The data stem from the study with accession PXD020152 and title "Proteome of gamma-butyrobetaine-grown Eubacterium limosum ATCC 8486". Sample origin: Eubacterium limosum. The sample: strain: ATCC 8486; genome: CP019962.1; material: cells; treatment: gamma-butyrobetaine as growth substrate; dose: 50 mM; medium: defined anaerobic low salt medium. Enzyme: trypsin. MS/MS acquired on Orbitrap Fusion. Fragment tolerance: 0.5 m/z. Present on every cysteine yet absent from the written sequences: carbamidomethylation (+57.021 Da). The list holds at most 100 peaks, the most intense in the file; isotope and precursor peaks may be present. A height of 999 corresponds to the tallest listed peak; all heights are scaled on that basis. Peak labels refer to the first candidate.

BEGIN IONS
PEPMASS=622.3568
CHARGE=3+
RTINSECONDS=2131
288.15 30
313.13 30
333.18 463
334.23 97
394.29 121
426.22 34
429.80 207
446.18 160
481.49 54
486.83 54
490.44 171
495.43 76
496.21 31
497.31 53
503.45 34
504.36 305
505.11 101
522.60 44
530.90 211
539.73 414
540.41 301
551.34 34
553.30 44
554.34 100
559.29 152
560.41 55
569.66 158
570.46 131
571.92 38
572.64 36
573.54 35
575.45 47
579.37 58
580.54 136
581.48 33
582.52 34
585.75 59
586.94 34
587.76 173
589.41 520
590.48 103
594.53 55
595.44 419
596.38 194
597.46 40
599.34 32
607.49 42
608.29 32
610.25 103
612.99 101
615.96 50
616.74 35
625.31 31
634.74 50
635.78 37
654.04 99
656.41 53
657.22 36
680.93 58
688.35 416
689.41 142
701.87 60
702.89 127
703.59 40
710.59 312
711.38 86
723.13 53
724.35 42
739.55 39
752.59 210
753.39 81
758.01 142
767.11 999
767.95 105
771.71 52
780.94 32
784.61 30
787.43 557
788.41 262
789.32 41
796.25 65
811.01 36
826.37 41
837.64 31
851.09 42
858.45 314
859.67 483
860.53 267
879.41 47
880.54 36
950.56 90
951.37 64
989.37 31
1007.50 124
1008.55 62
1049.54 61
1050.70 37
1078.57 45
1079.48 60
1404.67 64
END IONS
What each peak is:
mz,ion
313.13,b3
333.18,y2
394.29,y6^2
426.22,b4
429.80,y7^2
446.18,y3
504.36,b10^2
530.90,b11-H2O^2
539.73,b11^2
554.34,b5
559.29,y4
560.41,y4 iso1
589.41,b12^2
625.31,b6
654.04,b13^2
656.41,y12^2
688.35,y5
689.41,y5 iso1
710.59,b14^2
758.01,b15-H2O^2
767.11,b15^2
787.43,y6
788.41,y6 iso1
858.45,y7
859.67,b16^2
1007.50,b10
1008.55,b10 iso1
1078.57,b11
Proposed sequence: KSPIQAPDGLAVELLWK
Reliability: almost certain, 99%
PTMs: none
Formula: C87H141N21O24
Theoretical neutral mass: 1864.0458 Da
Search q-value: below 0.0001
Measured neutral mass: 1864.049 Da